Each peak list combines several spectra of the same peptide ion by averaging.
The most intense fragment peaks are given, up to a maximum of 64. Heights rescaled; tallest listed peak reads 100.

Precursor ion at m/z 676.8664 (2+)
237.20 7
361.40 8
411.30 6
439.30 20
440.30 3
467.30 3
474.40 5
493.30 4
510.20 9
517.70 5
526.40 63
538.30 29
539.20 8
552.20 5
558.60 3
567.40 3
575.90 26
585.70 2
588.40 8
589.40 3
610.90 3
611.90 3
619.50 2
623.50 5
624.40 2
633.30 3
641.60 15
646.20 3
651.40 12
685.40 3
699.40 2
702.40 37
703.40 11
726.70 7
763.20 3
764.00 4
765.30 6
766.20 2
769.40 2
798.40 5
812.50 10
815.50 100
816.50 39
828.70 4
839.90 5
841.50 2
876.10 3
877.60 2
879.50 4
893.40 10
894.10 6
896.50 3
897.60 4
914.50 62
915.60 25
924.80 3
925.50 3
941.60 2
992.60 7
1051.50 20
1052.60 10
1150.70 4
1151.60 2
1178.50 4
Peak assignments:
mz,ion
474.40,y3
588.40,y4
702.40,y5
815.50,y6
914.50,y7
1051.50,y8
526.40,y8^2+
575.90,y9^2+
641.60,y10^2+
439.30,b4
538.30,b5
651.40,b6
879.50,b8
992.60,b9
685.40,y5-NH3
798.40,y6-NH3
896.50,y7-H2O
897.60,y7-NH3
633.30,b6-H2O
411.30,a4
440.30,b4 iso1
539.20,b5 iso1
589.40,y4 iso1
703.40,y5 iso1
816.50,y6 iso1
915.60,y7 iso1
1052.60,y8 iso1
Proposed peptides:
1) AMVHVLNNIWR 99%
Theoretical neutral mass: 1351.7183 Da
Intensity explained: 77%
Backbone bonds with an ion: 9 of 10

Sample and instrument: Source organism: Escherichia coli. The experiment used CID for fragmentation. Fragment m/z values are accurate only to about 0.5.